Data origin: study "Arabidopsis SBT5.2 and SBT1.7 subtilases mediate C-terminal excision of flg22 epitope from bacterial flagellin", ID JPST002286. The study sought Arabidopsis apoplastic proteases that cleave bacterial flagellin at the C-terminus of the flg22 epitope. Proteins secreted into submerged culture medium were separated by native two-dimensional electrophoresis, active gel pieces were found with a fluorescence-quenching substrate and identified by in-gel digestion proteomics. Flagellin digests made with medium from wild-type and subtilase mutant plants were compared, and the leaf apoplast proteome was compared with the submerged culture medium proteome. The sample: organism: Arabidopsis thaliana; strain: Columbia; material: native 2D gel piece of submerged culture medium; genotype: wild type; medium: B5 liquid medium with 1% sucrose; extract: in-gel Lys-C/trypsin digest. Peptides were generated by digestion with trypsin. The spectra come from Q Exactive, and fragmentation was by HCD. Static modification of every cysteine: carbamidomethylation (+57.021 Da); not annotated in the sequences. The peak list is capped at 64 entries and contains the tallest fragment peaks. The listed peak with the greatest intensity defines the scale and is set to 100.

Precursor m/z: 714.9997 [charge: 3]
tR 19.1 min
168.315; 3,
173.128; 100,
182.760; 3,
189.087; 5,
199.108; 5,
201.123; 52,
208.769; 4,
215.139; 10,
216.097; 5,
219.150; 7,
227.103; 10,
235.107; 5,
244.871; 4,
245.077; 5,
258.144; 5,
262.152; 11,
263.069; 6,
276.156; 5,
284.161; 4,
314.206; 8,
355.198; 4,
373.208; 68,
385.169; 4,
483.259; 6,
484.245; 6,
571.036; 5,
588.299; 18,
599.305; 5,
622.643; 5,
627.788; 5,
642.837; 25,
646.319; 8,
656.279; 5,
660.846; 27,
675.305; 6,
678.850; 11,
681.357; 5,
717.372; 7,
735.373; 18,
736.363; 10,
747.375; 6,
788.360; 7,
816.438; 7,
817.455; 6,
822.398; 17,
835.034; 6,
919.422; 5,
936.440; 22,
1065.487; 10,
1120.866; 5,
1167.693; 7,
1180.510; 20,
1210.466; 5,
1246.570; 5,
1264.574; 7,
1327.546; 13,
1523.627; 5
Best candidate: TVLTSTNVM[+15.9949]DENSFSQPEK, 99%
Modified residues: oxidation on M9; Elemental formula: C89H143N23O36S; Bond coverage: 12 of 18; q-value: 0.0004
Assigned peaks:
173.128  a2
189.087  TS internal
199.108  PE-CO internal
201.123  b2
215.139  LT internal
216.097  TN internal
227.103  PE internal
235.107  SF internal
245.077  DE internal
258.144  y2-H2O
263.069  M[+15.9949]D internal
276.156  y2
314.206  b3
355.198  y3-H2O
373.208  y3
483.259  y4-H2O
484.245  y4-NH3
588.299  y5
717.372  b7
735.373  y6
816.438  b8
822.398  y7
919.422  y8-NH3
936.440  y8
1065.487  y9
1180.510  y10
1327.546  y11
1523.627  y13-NH3